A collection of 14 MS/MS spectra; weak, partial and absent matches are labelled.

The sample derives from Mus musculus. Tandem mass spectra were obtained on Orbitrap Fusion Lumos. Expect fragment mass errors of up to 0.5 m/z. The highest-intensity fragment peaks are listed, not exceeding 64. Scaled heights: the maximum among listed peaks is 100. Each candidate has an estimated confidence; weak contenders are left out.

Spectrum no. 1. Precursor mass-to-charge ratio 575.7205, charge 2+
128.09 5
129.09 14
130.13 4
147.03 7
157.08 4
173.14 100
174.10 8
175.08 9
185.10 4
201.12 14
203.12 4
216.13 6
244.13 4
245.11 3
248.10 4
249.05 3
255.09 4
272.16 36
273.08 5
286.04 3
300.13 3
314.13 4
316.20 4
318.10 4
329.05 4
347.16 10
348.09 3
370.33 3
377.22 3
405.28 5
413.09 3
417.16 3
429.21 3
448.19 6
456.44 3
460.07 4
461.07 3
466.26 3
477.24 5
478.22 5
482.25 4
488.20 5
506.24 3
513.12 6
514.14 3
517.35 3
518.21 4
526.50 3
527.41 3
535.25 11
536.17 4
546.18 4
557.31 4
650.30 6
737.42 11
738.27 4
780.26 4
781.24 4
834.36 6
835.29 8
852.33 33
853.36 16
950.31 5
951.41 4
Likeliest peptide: TVDSDSTMS[Phospho]K [probable, 95%]
PTMs: phosphorylation on S9 | Calculated mass: 1149.4261 Da
Identified fragments: {"129.09": "y1-18", "147.03": "y1", "173.14": "a2", "201.12": "b2", "216.13": "y2-98", "314.13": "y2", "316.20": "b3", "347.16": "y3-98", "448.19": "y4-98", "518.21": "b5", "535.25": "y5-98", "536.17": "y5-98 M+1", "546.18": "y4", "650.30": "y6-98", "737.42": "y7-98", "738.27": "y7-98 M+1", "835.29": "y7", "852.33": "y8-98", "853.36": "y8-98 M+1", "950.31": "y8"}

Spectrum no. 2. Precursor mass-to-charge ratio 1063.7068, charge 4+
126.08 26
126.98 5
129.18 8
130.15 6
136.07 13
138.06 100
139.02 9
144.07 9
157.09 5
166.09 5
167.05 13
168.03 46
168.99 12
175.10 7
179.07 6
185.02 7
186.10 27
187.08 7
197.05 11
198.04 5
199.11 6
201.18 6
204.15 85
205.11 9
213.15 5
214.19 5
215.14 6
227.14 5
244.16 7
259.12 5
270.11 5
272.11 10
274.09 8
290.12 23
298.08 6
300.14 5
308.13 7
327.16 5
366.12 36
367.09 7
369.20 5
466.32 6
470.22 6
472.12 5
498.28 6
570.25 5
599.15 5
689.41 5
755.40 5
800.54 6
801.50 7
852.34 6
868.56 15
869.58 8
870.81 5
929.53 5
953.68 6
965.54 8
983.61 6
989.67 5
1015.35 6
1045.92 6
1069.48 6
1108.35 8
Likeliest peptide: not identified

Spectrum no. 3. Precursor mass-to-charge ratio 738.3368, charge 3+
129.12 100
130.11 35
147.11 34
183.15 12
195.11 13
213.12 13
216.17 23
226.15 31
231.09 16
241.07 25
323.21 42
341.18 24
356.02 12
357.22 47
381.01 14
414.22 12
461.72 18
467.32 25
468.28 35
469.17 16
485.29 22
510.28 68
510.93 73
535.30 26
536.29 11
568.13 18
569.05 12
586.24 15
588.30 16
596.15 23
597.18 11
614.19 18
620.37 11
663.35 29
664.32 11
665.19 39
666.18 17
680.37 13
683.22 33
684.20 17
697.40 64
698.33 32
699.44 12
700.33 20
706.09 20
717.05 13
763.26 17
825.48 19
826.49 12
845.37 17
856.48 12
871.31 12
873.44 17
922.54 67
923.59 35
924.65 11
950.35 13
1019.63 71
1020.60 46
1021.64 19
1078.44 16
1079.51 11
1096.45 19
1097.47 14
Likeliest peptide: EEDCHS[Phospho]PTSKPPKPDQPLK [probable, 85%]; else EEDCHSPTS[Phospho]KPPKPDQPLK [outside chance, 5%]
Positional isomers that this scan does not fully resolve.
PTMs: phosphorylation on S6 | Calculated mass: 2211.9871 Da
Identified fragments, taking the likeliest candidate: {"129.12": "y1-18", "147.11": "y1", "231.09": "a2", "241.07": "b2-18", "357.22": "y3", "467.32": "y4-18", "468.28": "y4-17", "485.29": "y4", "510.28": "y9^2+", "586.24": "a5", "596.15": "b5-18", "597.18": "b5-18 M+1", "614.19": "b5", "680.37": "y6-17", "683.22": "b6-98", "684.20": "b6-98 M+1", "697.40": "y6", "698.33": "y6 M+1", "717.05": "y13^2+", "763.26": "b6-18", "825.48": "y7", "826.49": "y7 M+1", "922.54": "y8", "923.59": "y8 M+1", "1019.63": "y9", "1020.60": "y9 M+1", "1096.45": "b10-98", "1097.47": "b10-98 M+1"}

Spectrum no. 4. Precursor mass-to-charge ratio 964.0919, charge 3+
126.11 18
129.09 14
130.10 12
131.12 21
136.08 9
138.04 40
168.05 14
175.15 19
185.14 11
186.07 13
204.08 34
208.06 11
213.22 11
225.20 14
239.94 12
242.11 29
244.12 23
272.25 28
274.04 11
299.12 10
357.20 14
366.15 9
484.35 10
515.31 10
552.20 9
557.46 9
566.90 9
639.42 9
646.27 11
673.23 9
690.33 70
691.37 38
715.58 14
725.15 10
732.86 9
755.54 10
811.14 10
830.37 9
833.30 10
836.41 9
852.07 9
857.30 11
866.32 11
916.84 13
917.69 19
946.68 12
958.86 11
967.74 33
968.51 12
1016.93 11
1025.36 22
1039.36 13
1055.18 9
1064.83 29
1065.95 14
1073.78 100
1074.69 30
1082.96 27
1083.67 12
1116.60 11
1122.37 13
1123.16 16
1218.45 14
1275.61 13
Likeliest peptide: no reliable match

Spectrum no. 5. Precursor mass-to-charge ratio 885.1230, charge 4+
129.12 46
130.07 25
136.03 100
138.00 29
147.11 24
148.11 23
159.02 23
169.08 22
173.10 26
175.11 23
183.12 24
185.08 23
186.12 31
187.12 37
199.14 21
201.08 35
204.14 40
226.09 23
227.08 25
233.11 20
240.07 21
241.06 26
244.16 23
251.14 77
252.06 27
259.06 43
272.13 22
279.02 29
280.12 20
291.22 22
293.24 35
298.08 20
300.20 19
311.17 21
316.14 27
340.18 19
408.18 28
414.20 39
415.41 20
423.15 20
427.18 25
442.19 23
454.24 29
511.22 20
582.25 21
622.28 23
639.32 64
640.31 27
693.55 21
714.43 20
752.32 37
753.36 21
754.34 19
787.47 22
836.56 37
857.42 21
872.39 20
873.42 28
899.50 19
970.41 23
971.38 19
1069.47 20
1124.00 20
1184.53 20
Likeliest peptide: no peptide assigned

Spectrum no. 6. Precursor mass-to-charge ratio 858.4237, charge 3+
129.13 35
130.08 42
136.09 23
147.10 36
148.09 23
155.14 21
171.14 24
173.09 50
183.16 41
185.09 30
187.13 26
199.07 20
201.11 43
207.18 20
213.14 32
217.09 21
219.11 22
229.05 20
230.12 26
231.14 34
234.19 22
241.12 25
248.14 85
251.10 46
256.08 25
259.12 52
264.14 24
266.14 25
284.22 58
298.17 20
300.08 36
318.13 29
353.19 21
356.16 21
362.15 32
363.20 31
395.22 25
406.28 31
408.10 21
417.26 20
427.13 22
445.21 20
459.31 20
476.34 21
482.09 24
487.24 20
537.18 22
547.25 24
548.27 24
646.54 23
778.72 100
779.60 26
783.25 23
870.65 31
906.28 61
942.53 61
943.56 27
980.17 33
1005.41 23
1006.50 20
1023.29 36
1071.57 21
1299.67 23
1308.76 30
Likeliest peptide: none found

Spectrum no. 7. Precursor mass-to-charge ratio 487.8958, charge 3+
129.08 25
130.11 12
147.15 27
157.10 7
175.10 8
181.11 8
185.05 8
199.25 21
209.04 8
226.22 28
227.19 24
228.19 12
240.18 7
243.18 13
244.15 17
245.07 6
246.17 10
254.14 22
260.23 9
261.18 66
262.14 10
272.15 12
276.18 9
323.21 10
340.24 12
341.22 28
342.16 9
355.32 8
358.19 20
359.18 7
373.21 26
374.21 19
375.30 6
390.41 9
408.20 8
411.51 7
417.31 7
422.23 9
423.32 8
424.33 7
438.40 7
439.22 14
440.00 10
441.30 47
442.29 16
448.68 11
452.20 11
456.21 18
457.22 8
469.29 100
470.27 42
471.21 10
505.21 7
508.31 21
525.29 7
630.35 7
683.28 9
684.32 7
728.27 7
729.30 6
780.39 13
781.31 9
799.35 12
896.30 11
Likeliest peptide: RPSQPPASST[Phospho]PEK [favoured, 75%]; else RPSQPPASS[Phospho]TPEK [outside chance, 15%]
Positional isomers that this scan does not fully resolve.
Identified fragments, taking the likeliest candidate: {"129.08": "y1-18 or a1", "147.15": "y1", "226.22": "a2", "254.14": "b2", "276.18": "y2", "323.21": "b3-18 or b6-18^2+", "341.22": "b3", "373.21": "y3", "411.51": "b8^2+", "441.30": "a4", "448.68": "y8^2+", "452.20": "b4-17", "456.21": "y4-98", "469.29": "b4", "470.27": "b4 M+1", "630.35": "y6-98", "728.27": "y6", "799.35": "y7", "896.30": "y8"}

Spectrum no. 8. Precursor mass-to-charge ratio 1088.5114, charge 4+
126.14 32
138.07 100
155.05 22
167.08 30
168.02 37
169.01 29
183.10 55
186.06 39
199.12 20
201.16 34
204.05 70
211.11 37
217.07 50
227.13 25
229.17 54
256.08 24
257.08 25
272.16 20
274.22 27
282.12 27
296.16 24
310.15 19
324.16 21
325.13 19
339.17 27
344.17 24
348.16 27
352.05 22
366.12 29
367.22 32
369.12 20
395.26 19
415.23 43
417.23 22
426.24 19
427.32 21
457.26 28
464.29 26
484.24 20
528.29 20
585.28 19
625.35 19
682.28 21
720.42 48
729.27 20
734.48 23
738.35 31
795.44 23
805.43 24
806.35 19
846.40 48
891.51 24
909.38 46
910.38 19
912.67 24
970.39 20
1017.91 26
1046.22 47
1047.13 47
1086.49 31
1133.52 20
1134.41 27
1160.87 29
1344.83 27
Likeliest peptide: unassigned

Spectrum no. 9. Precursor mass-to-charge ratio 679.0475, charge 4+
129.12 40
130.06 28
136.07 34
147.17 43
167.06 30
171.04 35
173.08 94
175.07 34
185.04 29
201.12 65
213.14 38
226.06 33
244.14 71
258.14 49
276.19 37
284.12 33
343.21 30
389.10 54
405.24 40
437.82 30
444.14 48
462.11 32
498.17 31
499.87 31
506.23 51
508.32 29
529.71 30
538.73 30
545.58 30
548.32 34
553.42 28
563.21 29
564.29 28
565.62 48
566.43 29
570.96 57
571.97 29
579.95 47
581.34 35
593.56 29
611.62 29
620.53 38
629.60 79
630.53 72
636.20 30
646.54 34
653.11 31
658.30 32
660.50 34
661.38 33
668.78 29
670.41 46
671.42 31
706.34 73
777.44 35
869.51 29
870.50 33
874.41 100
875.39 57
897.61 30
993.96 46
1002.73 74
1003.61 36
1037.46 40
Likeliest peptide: AENEVPS[Phospho]PASSHHSSNQPASLTEEK [uncertain, 40%]; else AENEVPSPAS[Phospho]SHHSSNQPASLTEEK [outside chance, 15%]; else AENEVPSPASS[Phospho]HHSSNQPASLTEEK [outside chance, 15%]; else AENEVPSPASSHHSS[Phospho]NQPASLTEEK [outside chance, 15%]; else something else [outside chance, 15%]
Positional isomers that this scan does not fully resolve.
Identified fragments, taking the likeliest candidate: {"129.12": "y1-18", "147.17": "y1", "173.08": "a2", "201.12": "b2", "276.19": "y2", "405.24": "y3", "444.14": "b4", "506.23": "y4", "538.73": "b16-98^3+", "545.58": "y15-18^3+ or y15-17^3+", "706.34": "y6", "777.44": "y7", "874.41": "y8", "875.39": "y8 M+1", "1037.46": "y19^2+"}

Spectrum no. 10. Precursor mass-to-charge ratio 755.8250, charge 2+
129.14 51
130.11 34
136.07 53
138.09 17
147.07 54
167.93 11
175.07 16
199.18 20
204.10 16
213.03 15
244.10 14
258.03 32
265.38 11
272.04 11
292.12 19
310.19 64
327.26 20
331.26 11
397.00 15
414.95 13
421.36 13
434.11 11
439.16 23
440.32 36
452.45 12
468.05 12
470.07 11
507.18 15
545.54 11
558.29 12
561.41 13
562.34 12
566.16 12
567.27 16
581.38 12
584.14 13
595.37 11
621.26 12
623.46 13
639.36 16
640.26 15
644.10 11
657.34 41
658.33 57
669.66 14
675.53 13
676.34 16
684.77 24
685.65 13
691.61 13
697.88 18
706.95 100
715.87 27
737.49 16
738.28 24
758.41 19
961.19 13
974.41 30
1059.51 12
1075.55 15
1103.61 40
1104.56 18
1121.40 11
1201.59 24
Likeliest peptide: RT[Phospho]SIGSSSSEEYK [favoured, 75%]; else RTS[Phospho]IGSSSSEEYK [outside chance, 20%]
Positional isomers that this scan does not fully resolve.
Identified fragments, taking the likeliest candidate: {"129.14": "a1", "136.07": "Imm-Y", "147.07": "y1", "292.12": "y2-18", "310.19": "y2 or a2", "327.26": "b3-98", "397.00": "a3", "439.16": "y3", "440.32": "b4-98", "567.27": "a5", "595.37": "b5", "706.95": "p-98^2+", "758.41": "b8-98", "974.41": "b10-98", "1103.61": "b11-98", "1104.56": "b11-98 M+1", "1201.59": "b11"}

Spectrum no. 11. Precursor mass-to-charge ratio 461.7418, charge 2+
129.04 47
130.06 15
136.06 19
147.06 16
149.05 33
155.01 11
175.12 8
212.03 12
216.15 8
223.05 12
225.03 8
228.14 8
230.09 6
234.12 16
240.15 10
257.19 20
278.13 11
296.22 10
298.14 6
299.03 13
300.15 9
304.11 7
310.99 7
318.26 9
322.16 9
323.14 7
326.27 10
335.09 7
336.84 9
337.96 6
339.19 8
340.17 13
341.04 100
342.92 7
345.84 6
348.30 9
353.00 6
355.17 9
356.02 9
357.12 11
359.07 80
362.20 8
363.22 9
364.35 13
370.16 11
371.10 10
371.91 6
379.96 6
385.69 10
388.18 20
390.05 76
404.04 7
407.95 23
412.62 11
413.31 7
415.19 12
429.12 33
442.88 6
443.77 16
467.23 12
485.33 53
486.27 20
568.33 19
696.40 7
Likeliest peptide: KKT[Phospho]PPGSK [secure, 99%]
PTMs: phosphorylation on T3 | Calculated mass: 921.4685 Da
Identified fragments: {"129.04": "y1-18", "147.06": "y1", "216.15": "y2-18", "234.12": "y2", "240.15": "b2-17", "257.19": "b2", "340.17": "b3-98", "370.16": "y4-18", "388.18": "y4", "467.23": "y5-18", "485.33": "y5", "486.27": "y5 M+1", "568.33": "y6-98", "696.40": "y7-98"}

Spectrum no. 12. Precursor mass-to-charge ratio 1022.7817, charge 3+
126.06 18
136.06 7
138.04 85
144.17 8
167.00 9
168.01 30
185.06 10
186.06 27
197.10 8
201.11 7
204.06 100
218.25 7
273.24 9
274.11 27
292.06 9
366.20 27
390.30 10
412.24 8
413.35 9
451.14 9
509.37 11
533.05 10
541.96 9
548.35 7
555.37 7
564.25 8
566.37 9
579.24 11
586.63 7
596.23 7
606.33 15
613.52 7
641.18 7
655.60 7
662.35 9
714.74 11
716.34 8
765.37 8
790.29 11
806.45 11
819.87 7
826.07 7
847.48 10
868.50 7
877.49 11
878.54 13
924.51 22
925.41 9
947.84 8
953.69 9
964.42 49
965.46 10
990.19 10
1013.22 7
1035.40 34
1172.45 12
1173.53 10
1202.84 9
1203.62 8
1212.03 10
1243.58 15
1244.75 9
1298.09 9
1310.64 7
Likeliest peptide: VGGTNHGGGS[Phospho]FEEVLNSTAHASSQNASAGSR [probable, 95%]
PTMs: phosphorylation on S10 | Calculated mass: 3065.3224 Da
Identified fragments: {"186.06": "a3", "390.30": "y4", "412.24": "b5-17", "541.96": "b12-98^2+", "566.37": "b6", "606.33": "b13-98^2+", "662.35": "y7", "716.34": "y15^2+", "790.29": "y8", "877.49": "y9", "947.84": "b19^2+", "964.42": "y10", "965.46": "y10 M+1", "990.19": "p-98^3+", "1035.40": "y11", "1172.45": "y12", "1173.53": "y12 M+1", "1202.84": "b24^2+", "1243.58": "y13", "1244.75": "y13 M+1"}

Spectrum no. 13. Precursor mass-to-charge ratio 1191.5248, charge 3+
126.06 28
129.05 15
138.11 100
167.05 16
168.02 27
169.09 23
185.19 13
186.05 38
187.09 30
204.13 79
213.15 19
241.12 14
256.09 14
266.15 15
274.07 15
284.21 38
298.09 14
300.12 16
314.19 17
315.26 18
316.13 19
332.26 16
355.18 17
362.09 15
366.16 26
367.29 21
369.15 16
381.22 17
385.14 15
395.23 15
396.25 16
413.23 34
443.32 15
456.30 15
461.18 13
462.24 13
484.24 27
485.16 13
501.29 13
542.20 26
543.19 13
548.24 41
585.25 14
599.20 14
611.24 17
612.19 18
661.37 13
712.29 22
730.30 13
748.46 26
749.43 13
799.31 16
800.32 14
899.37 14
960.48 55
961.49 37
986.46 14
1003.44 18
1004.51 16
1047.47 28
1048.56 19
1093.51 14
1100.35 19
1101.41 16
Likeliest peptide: no peptide assigned

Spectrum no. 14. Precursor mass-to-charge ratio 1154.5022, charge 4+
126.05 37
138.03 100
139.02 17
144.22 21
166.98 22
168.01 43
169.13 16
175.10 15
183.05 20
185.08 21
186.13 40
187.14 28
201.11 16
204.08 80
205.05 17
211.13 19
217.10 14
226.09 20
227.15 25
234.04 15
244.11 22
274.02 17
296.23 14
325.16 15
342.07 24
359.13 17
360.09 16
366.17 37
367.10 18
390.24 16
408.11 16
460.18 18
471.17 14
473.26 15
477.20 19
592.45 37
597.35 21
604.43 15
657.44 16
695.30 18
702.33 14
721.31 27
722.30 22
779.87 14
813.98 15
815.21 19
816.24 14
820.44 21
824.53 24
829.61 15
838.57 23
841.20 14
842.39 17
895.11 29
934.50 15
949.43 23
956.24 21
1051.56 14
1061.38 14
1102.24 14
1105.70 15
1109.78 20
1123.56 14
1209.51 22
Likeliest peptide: no peptide assigned